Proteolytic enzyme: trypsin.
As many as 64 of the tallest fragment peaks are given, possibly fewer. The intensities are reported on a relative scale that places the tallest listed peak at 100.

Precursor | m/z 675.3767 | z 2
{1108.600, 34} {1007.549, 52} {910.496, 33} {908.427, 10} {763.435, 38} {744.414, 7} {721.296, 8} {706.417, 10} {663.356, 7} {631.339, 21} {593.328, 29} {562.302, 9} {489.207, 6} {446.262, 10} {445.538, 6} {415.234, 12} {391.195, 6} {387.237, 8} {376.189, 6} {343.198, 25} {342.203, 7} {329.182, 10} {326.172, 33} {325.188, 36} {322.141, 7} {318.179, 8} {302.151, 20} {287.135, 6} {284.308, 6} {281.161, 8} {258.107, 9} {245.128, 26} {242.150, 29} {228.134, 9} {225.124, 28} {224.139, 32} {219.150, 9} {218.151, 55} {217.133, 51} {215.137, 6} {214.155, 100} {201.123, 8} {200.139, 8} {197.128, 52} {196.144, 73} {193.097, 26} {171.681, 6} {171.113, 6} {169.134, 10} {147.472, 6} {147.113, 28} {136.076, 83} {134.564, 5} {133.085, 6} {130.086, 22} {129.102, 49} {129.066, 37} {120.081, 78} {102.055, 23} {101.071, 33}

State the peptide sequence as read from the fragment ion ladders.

Neutral precursor mass: 1348.739 Da, from m/z 675.3767 at charge 2+.

y ladder, read from the C-terminal end, beginning with water plus a proton (19.018):
y1 147.113: +128.095 = K
y2 218.151: +71.038 = A
y4 446.262: +228.111 = tentatively D + L/I, or E + V, or M + P, order unknown
y5 593.328: +147.066 = F
y6 706.417: +113.089 = L/I
y7 763.435: +57.018 = G
y8 910.496: +147.061 = F
y9 1007.549: +97.053 = P
y10 1108.600: +101.051 = T
From the last y ion to the whole peptide (MH+): 241.15 = tentatively L/I + Q, order unknown

b ions read from the N-terminal end; the starting point is a proton (1.007):
b2 242.150: +241.143 = tentatively L/I + Q, order unknown
b3 343.198: +101.048 = T

Sequence with mass gaps: [241.143]TPFGLF[228.111]AK. Read L as L or I.

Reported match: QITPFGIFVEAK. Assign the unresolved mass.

QI weighs 241.143, for the gap of 241.143.
VE weighs 228.111, for the gap of 228.111.
Whole peptide: calculated 1348.739 Da, measured 1348.739.

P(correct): 99%
Ions assigned: a1 101.071, imm(E) 102.055, imm(F) 120.081, y1-H2O 129.102, y1-NH3 130.086, y1 147.113, int GI 171.113, int IT-H2O 197.128, y2-H2O 200.139, y2-NH3 201.123, a2 214.155, int IT 215.137, int PF-CO 217.133, y2 218.151, b2-H2O 224.139, b2-NH3 225.124, b2 242.150, int PF 245.128, int PFG 302.151, int FGI 318.179, b3-H2O 325.188, b3-NH3 326.172, y3-H2O 329.182, b3 343.198, int FVE 376.189, int PFGI 415.234, y4 446.262, int PFGIF 562.302, y5 593.328, y6 706.417, y7 763.435, y8 910.496, y9 1007.549, y10 1108.600